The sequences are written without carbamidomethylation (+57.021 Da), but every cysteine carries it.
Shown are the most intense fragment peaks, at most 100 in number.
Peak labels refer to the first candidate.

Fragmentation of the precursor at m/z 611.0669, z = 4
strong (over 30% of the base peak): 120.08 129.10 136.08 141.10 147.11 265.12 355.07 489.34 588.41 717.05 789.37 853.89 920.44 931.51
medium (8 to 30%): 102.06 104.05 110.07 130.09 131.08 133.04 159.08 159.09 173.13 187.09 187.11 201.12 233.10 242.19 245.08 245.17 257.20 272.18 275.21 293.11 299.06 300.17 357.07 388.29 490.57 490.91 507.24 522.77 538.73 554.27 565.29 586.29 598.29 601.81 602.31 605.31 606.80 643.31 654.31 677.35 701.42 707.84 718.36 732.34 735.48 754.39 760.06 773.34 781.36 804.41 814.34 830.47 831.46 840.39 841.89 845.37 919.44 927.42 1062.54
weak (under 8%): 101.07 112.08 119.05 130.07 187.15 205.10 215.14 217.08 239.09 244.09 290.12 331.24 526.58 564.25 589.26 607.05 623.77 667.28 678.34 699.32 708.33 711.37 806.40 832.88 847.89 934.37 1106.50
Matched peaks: 147.11 [y1], 275.21 [y2], 388.29 [y3], 489.34 [y4], 245.17 [y4++], 588.41 [y5], 735.48 [y6], 717.05 [y18+++], 760.06 [y19+++], 293.11 [b2], 732.34 [b12++], 789.37 [b13++], 526.58 [b13+++], 853.89 [b14++], 927.42 [b15++], 129.10 [y1-H2O], 130.09 [y1-NH3], 257.20 [y2-H2O], 830.47 [y14-H2O++], 845.37 [b14-NH3++], 265.12 [a2], 102.06 [immonium E], 120.08 [immonium F], 136.08 [immonium Y]
Sequence: YEDEINKRTNAENEFVTIKK
P(correct): 0.99
Modified residues: none
Mass error: +6.2 ppm
Share of listed intensity explained: 46%
Neutral mass: 2440.238 Da
Order taken from the database: D3-E12

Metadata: The biological material was derived from Homo sapiens. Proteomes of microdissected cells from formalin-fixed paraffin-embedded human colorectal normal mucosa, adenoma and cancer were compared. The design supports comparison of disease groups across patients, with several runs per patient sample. Sample conditions: material: colorectal tissue, microdissected cells (FFPE); clinical group: adenoma. For digestion, trypsin was used. Fragmentation was carried out by HCD.